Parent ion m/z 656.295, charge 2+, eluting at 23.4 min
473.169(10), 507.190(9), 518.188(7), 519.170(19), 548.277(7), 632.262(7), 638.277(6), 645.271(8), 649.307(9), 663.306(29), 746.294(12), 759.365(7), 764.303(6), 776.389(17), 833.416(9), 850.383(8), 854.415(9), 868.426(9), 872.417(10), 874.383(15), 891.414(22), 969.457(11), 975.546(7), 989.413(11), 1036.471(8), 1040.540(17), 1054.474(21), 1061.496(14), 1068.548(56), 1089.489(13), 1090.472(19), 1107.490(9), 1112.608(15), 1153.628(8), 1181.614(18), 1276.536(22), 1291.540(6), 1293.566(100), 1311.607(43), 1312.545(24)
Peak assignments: 548.277: y4, 663.306: y5, 776.389: y6, 891.414: y7, 1054.474: y8, 764.303: b6, 1107.490: b9, 759.365: y6-NH3, 1036.471: y8-H2O, 518.188: b4-H2O, 519.170: b4-NH3, 746.294: b6-H2O, 874.383: b7-H2O, 989.413: b8-NH3, 1089.489: b9-H2O, 1090.472: b9-NH3
Best hit: QEYDLDKNTW
Est. probability: 0.99
Modified residues: none
Formula: C58H82N14O21
Calculated mass: 1310.5779 Da
Explained intensity: 34%
Bond coverage: 6 of 9
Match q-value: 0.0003
Source protein: Attractin (ATRN, O75882)
Residues: 478-487
Measured neutral mass: 1310.575 Da

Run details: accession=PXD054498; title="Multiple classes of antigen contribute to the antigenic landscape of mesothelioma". Source organism: Homo sapiens. Was there a digestion step? No, the peptides were measured without protease treatment. The mass spectrometer was Bruker Daltonics timsTOF series.